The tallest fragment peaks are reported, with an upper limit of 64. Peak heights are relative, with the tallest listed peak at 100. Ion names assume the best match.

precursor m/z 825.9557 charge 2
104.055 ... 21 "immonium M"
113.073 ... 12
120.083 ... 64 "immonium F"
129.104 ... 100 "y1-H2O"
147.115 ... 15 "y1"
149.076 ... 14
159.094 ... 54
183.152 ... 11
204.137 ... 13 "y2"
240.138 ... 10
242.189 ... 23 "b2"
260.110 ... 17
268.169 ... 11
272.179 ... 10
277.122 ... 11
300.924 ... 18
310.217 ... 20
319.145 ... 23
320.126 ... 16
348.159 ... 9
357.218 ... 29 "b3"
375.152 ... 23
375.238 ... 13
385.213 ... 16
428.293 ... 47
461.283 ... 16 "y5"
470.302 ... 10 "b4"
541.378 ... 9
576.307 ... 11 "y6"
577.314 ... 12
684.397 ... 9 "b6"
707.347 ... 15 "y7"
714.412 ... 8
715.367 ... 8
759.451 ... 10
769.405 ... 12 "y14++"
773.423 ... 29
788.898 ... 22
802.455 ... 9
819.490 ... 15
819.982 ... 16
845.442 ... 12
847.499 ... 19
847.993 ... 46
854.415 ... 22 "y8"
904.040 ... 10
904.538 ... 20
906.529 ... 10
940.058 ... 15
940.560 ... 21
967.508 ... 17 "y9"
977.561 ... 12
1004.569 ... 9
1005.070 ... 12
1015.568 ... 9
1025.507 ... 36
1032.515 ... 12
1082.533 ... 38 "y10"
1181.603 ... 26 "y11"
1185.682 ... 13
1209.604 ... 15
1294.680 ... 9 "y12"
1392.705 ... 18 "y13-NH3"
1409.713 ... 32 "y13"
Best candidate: LKDIVDLFMDSGLGK (0.99)
Molecular formula: C74H123N17O23S; Precursor error: +16.3 ppm; Cleavages seen: 12 of 14; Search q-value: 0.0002; Order not shown by the fragments: S11-L13
Further peaks fit a co-eluting peptide: FGNFEAIGPILQGLNKPVSDLSR (3+, m/z 824.79): 319.15 [b3], 375.24 [y3], 773.42 [y7], 1015.57 [y9]

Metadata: Sample details: material: bacterial cells; medium: meat simulation medium; time: exponential growth phase. Protease for the digest: trypsin. Instrument: Q Exactive HF-X (fragmentation by HCD).